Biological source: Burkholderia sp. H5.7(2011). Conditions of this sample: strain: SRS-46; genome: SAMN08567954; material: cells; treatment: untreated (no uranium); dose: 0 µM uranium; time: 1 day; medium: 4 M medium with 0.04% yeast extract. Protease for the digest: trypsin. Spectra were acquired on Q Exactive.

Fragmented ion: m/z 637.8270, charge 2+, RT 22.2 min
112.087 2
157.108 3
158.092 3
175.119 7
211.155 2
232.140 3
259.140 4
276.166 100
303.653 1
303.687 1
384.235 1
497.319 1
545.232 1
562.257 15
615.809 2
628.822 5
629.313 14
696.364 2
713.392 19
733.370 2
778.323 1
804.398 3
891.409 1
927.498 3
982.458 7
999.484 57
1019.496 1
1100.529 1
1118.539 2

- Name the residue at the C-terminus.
  Arginine, i.e. R.

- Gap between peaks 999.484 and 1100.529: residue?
  gap=101.045; residue=threonine (T); residue mass=101.048

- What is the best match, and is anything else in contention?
  RVQITDNGDTR
Confidence: 0.99
Other candidates: -

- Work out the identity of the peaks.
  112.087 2 immonium R-NH3
157.108 3 y1-H2O
158.092 3 y1-NH3
175.119 7 y1
211.155 2 none
232.140 3 none
259.140 4 y2-NH3
276.166 100 y2
303.653 1 none
303.687 1 none
384.235 1 b3
497.319 1 b4
545.232 1 y5-NH3
562.257 15 y5
615.809 2 none
628.822 5 precursor-H2O²⁺
629.313 14 precursor-NH3²⁺
696.364 2 b6-NH3
713.392 19 b6
733.370 2 none
778.323 1 y7
804.398 3 none
891.409 1 y8
927.498 3 none
982.458 7 b9-NH3
999.484 57 b9
1019.496 1 none
1100.529 1 b10
1118.539 2 y10

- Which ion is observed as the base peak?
  m/z 276.166 is assigned as y2, that is, the last 2 residues (TR), charge 1+.